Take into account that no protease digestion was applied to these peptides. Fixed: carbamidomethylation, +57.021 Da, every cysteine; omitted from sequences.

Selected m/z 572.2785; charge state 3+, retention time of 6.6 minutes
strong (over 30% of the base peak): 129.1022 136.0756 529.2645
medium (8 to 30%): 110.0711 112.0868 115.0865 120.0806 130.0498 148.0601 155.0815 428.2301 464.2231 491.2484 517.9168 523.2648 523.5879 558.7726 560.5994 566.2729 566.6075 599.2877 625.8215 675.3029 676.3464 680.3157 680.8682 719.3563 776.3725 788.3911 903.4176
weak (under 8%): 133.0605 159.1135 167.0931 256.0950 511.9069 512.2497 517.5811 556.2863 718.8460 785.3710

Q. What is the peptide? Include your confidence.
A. QARNEGRDLAREGNE
Probability correct: 99%

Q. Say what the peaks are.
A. 112.0868 = R-NH3 immonium; 130.0498 = y1-H2O; 148.0601 = y1; 464.2231 = b8++; 512.2497 = b9-NH3++; 556.2863 = b10++; 558.7726 = y10++; 566.2729 = precursor-H2O+++; 566.6075 = precursor-NH3+++; 599.2877 = b5; 625.8215 = b11-NH3++; 675.3029 = y6; 680.3157 = y12++; 718.8460 = b13-NH3++; 785.3710 = y14-NH3++; 788.3911 = y7; 903.4176 = y8

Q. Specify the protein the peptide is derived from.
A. Ribulose bisphosphate carboxylase large chain (rbcL, P04991, Medicago sativa), residues 429 to 443 (other genes whose proteins hold it: 7).

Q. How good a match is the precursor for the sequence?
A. Computed m/z 572.2787, giving -0.3 ppm error.

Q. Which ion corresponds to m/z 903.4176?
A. The annotation at m/z 903.4176 is y8, which stands for the last 8 residues (DLAREGNE), charge 1+.